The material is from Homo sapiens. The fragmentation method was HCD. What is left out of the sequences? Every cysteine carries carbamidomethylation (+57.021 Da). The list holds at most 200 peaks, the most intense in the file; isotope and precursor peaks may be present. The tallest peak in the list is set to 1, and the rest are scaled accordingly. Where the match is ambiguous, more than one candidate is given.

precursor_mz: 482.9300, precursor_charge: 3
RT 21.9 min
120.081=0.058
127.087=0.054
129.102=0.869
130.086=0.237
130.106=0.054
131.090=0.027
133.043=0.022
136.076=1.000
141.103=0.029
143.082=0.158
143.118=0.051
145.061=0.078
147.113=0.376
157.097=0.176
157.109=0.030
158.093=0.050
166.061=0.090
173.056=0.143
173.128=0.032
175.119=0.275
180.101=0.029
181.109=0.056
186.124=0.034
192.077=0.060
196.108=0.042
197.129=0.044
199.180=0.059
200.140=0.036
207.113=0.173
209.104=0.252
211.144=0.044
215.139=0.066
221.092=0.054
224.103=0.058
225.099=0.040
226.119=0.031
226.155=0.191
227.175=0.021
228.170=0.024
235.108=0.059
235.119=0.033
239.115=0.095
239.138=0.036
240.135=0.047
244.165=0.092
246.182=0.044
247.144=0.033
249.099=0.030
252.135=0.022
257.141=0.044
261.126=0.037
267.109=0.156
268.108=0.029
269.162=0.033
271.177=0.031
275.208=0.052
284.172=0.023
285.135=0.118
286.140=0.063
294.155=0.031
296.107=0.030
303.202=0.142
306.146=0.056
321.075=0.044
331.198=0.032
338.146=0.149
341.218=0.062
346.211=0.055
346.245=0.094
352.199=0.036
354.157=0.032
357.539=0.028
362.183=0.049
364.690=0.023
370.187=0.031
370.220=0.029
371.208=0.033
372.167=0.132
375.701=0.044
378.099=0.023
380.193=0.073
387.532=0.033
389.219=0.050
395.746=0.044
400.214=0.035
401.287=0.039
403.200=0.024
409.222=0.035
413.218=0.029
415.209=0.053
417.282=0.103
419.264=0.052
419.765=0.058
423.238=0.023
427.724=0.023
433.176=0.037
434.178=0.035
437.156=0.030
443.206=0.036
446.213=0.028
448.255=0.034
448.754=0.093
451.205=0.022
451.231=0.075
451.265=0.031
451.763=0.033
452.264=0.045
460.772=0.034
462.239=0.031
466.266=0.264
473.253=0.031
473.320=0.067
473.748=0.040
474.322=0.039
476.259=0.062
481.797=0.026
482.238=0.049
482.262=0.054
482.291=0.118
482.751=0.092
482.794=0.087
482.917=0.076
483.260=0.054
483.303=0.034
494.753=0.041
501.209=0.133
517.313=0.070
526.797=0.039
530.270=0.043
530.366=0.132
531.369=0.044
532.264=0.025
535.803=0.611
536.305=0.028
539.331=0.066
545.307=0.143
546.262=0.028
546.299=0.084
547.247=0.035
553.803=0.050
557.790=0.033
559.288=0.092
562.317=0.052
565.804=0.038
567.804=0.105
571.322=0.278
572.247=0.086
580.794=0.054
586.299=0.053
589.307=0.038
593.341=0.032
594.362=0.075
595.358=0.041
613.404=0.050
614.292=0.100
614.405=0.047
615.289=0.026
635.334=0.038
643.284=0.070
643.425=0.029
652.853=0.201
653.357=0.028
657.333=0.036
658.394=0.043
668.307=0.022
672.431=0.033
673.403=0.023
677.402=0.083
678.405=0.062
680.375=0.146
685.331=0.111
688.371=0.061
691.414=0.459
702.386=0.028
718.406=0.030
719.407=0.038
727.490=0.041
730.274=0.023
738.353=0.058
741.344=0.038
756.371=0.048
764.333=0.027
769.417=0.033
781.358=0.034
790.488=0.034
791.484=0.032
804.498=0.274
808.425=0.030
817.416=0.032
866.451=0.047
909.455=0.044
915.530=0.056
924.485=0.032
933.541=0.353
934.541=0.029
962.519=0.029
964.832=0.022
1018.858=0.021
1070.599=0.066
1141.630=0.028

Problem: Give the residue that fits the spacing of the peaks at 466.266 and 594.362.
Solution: That is a gap of 128.096, so it matches lysine (K) (residue mass 128.095).

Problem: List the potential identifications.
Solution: AAYAHELPKYGVK
Match confidence: very strong, 99%

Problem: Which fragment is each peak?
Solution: 129.102 (y1-H2O) | 130.086 (y1-NH3) | 130.106 (y1-H2O isotope) | 131.090 (y1-NH3 isotope) | 136.076 (Y immonium) | 143.082 (b2) | 147.113 (y1) | 157.097 (int. GV) | 181.109 (int. AH-CO) | 207.113 (int. AY-CO) | 209.104 (int. AH) | 211.144 (int. LP) | 221.092 (int. YG) | 226.155 (int. PK) | 228.170 (y2-H2O) | 235.108 (int. AY) | 239.115 (int. HE-CO) | 246.182 (y2) | 249.099 (int. HE-H2O) | 267.109 (int. HE) | 303.202 (y3) | 306.146 (b3) | 338.146 (int. AHE) | 346.211 (y6++) | 362.183 (int. HEL-H2O) | 372.167 (int. YAH) | 380.193 (int. HEL) | 389.219 (int. PKY) | 443.206 (int. AYAH) | 448.255 (y4-H2O) | 451.231 (int. AHEL) | 466.266 (y4) | 501.209 (int. YAHE) | 526.797 (y9-H2O++) | 535.803 (y9++) | 536.305 (y9++ isotope) | 545.307 (int. PKYGV) | 562.317 (y10-H2O++) | 571.322 (y10++) | 594.362 (y5) | 615.289 (a6) | 643.284 (b6) | 652.853 (y11++) | 653.357 (y11++ isotope) | 688.371 (y12++) | 691.414 (y6) | 738.353 (b7-H2O) | 756.371 (b7) | 804.498 (y7) | 915.530 (y8-H2O) | 933.541 (y8) | 934.541 (y8 isotope) | 1070.599 (y9) | 1141.630 (y10)

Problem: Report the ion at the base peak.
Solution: m/z 136.076 is due to Y immonium, that is, the immonium ion of tyrosine.

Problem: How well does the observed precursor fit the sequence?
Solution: The computed m/z is 482.9295; the error is therefore +1.0 ppm.